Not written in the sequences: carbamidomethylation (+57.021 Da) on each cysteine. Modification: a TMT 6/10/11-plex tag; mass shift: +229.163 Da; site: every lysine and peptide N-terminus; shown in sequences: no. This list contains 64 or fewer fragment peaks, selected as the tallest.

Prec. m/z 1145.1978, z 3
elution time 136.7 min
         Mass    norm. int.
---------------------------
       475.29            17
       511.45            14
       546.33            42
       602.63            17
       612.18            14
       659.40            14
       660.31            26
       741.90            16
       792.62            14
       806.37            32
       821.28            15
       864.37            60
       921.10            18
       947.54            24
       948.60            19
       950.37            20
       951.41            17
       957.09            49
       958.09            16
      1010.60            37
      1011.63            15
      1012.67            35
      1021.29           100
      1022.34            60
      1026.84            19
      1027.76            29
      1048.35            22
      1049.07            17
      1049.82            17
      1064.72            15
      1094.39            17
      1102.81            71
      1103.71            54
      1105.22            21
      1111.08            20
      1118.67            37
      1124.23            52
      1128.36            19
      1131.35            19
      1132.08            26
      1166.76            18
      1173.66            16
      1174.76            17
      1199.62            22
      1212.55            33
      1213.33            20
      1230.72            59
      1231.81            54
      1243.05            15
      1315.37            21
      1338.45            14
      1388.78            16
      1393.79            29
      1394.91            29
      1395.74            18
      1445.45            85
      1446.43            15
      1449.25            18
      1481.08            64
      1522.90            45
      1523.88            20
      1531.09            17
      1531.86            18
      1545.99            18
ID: DGHGPAWANSLFEDNAEYGYGM[+15.9949]FLATAQR, confident, 99%
Formula: C150[13C]4H218N39[15N]O48S | Precursor error: +1.3 ppm | Intensity explained: 45% | Backbone bonds with an ion: 15 of 28 | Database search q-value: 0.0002 | Residues whose order the peaks leave open: D1-W7, A8-S10, L11-F12, E13-D14, G21-M22, A27-R29
Labelled peaks:
475.29 y4
511.45 b8 2+ or a3
546.33 y5
612.18 b10 2+
659.40 y6
741.90 b12 2+
806.37 y7
864.37 b14 2+
921.10 b15 2+
947.54 b16-H2O 2+
950.37 b7
1010.60 y9
1011.63 y9 isotope
1021.29 b17 2+
1102.81 b18 2+
1131.35 b19 2+
1173.66 y10
1212.55 b20 2+
1230.72 y11
1231.81 y11 isotope
1243.05 y22 2+
1393.79 y12
1394.91 y12 isotope
1522.90 y13
1523.88 y13 isotope
1531.09 b26 2+

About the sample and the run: The sample under study is from Paratrimastix pyriformis. Sample conditions: material: cells; tmt channels: differential centrifugation subcellular fractions (LOPIT). The protein sample was treated with trypsin for digestion. Run on Orbitrap Fusion, fragmented with CID. Fragments were measured at unit resolution, so match them within 0.5 m/z.